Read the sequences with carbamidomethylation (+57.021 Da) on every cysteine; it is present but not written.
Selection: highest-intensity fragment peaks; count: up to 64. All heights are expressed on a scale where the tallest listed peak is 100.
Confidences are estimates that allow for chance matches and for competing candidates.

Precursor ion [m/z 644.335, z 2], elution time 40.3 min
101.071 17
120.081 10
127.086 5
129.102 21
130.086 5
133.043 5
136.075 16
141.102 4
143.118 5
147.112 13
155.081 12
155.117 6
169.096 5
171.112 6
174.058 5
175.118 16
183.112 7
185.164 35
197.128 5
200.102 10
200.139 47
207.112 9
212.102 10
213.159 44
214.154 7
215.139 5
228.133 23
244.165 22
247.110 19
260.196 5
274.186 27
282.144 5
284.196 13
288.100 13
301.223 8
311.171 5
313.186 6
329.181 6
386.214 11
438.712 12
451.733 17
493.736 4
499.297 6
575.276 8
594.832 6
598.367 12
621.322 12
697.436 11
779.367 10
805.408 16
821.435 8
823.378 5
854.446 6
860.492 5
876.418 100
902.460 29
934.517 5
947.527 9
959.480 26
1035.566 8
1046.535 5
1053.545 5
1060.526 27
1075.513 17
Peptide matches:
#1 VLAQPGFGEDVR	99%
Order not fixed by the main ion series: V1-L2, G6-F7, G8-D10
Fragment ions: 876.418 is y8, 213.159 is b2, 185.164 is a2, 274.186 is y2, 1075.513 is y10, 101.071 is immonium Q, 175.118 is y1, 284.196 is b3, 438.712 is y8++, 120.081 is immonium F, 779.367 is y7, 575.276 is y5, 313.186 is internal LAQ, 493.736 is y9-H2O++

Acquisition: organism=Actinia fragacea. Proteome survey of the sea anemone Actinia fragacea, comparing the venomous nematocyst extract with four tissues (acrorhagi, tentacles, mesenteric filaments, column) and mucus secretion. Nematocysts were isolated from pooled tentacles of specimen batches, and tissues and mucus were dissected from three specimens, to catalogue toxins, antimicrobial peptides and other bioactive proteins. Recorded for this sample: material: nematocysts; extract: SDT buffer protein extract, trypsin digest. Protein cleavage by trypsin. Measurements were performed with Q Exactive HF as the instrument.